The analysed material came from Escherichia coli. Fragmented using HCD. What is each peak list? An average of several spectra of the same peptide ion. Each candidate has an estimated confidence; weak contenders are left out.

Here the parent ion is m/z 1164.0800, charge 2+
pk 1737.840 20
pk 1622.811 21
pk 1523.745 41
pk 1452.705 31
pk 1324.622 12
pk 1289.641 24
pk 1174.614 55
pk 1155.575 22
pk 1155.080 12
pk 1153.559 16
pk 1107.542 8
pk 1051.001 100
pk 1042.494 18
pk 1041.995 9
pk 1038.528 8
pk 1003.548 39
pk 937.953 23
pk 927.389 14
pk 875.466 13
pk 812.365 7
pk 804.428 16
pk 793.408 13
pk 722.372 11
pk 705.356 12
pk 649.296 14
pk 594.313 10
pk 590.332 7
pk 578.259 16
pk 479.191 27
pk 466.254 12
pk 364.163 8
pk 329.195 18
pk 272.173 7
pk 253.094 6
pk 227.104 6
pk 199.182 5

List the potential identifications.
LLPEHDVAYDGNPLAQQHGPR
How sure: 99%
Other candidates: none

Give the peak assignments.
- 199.18: a2
- 227.10: int PE
- 253.09: int HD
- 272.17: y2
- 329.20: y3
- 364.16: int PEH
- 466.25: y4
- 479.19: int PEHD
- 578.26: int PEHDV
- 590.33: b5
- 594.31: y5
- 649.30: int PEHDVA
- 705.36: b6
- 722.37: y6
- 793.41: y7
- 804.43: b7
- 875.47: b8
- 937.95: y17(2+)
- 1003.55: y9
- 1038.53: b9
- 1042.00: y19-H2O(2+)
- 1042.49: y19-NH3(2+)
- 1051.00: y19(2+)
- 1107.54: y20(2+)
- 1153.56: b10
- 1155.08: precursor-H2O(2+)
- 1155.58: precursor-NH3(2+)
- 1174.61: y11
- 1289.64: y12
- 1324.62: b12
- 1452.71: y13
- 1523.75: y14
- 1622.81: y15
- 1737.84: y16

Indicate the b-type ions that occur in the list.
b5, b6, b7, b8, b9, b10 and b12.

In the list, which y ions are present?
y2, y3, y4, y5, y6, y7, y9, y11, y12, y13, y14, y15, y16, y17, y19 and y20.

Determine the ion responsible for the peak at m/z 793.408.
The m/z 793.408 peak is y7, meaning the last 7 residues (AQQHGPR), charge 1+.

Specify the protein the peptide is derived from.
Ribosomal small subunit pseudouridine synthase A (rsuA, P0AA43), residues 41 to 61.